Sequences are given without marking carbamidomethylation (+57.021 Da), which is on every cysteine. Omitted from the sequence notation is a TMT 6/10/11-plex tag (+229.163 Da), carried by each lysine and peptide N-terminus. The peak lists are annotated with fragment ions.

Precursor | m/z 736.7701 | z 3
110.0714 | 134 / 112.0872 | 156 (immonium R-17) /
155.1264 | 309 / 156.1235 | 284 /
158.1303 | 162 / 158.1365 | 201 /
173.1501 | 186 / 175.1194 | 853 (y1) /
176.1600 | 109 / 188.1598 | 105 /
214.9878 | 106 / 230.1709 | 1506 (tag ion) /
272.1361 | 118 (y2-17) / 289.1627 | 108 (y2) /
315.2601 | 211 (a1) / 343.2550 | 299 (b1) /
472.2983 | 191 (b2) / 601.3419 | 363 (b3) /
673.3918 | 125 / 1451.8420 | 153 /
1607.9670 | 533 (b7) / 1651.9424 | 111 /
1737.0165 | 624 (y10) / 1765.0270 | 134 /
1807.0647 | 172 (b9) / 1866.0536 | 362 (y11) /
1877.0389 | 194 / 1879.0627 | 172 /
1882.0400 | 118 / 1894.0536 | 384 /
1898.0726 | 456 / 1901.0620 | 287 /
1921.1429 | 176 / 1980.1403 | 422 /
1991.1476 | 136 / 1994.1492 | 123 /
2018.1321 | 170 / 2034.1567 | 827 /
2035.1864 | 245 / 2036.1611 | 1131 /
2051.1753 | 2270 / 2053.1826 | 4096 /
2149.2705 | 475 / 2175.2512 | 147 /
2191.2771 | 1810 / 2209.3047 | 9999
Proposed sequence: LEEYKKEQAINR (0.90)
Mods: only the fixed ones | Formula: C90[13C]12H169N22[15N]3O28 | Mass error: +0.1 ppm | Matched intensity: 18% | Bonds covered: 7 of 11 | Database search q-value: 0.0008 | Source protein: Small integral membrane protein 20 (SMIM20, Q8N5G0) | Protein's organism: Homo sapiens | Order not fixed by the main ion series: Y4-E7, Q8-A9

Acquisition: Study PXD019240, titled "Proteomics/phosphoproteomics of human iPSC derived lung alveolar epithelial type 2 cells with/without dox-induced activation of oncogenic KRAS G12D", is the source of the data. Species of origin: Homo sapiens. Sample details: strain: iPSC line with NKX2-1 GFP and SFTPC tdTomato reporters; material: iPSC-derived alveolar epithelial type 2 cells; genotype: doxycycline-inducible KRAS G12D in AAVS1; extract: whole proteome; tmt mix: doxycycline vs vehicle. Digestion protease: trypsin. The spectra were recorded on Q Exactive HF-X. Fragment peaks have been charge-reduced to 1+ wherever their charge could be determined.